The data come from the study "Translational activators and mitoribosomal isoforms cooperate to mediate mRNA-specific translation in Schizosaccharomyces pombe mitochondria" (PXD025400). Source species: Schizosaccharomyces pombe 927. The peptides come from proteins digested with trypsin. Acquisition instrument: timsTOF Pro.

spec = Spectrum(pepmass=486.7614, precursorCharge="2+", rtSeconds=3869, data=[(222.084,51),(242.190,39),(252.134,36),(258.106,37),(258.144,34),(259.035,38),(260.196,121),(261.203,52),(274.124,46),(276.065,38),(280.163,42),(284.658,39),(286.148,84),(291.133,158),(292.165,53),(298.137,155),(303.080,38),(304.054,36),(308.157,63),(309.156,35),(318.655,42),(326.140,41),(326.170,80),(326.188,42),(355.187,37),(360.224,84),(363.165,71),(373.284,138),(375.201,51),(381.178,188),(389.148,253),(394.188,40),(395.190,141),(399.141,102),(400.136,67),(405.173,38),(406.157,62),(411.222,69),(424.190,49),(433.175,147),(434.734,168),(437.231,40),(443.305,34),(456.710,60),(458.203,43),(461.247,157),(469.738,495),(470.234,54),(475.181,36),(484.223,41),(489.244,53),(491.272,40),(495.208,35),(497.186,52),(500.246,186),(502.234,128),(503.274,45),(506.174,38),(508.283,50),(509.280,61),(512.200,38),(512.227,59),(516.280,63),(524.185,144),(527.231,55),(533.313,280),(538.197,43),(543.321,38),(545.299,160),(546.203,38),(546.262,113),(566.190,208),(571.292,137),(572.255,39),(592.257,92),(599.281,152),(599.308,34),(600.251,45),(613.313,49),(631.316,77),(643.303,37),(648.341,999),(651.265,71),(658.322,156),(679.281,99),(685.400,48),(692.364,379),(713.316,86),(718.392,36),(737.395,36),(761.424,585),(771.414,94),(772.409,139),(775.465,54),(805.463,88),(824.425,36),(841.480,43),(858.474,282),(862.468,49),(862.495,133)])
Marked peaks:
260.196  y2
373.284  y3
533.313  y4
648.341  y5
761.424  y6
858.474  y7
600.251  b5
713.316  b6
516.280  y4-NH3
631.316  y5-NH3
308.157  b3-NH3
572.255  a5
326.170  internal-PID
389.148  internal-IDC[+57.0215]
502.234  internal-IDC[+57.0215]I
Peptide: NPIDC[+57.0215]ILK - 0.99
Formula: C42H73N11O13S; Monoisotopic mass: 971.5110 Da; Mass error: -2.8 ppm; Bond coverage: 6 of 7; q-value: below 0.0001; Neutral mass: 971.508 Da